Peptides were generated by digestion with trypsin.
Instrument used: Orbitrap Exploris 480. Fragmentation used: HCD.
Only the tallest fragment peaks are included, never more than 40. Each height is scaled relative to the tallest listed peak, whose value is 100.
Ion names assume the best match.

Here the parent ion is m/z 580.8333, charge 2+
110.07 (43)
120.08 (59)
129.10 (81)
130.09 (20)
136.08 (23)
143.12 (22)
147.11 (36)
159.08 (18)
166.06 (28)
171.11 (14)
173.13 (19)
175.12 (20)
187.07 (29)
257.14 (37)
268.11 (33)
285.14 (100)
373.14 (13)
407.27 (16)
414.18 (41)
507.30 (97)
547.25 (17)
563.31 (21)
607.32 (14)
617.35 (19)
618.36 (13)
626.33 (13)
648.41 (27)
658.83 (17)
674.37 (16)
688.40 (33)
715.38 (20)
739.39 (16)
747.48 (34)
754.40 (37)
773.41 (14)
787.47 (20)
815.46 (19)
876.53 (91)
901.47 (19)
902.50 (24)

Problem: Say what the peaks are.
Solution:
147.11 y(1)
407.27 y(3)
648.41 y(5)
747.48 y(6)
876.53 y(7)
507.30 y(8)++
285.14 b(2)
414.18 b(3)
626.33 b(5)
754.40 b(6)
901.47 b(7)
129.10 y(1)-H2O
130.09 y(1)-NH3
257.14 a(2)
110.07 imm(H)
120.08 imm(F)

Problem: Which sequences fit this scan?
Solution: FHEVLQFLK
Estimated confidence: 0.99
Could also be: none

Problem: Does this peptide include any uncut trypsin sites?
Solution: No site was missed.

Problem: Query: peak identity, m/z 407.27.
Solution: m/z 407.27: y(3), the last 3 residues (FLK), charge 1+.

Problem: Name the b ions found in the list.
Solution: b2, b3, b5, b6 and b7.

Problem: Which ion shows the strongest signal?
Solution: m/z 285.14 is identified as b(2), representing the first 2 residues (FH), charge 1+.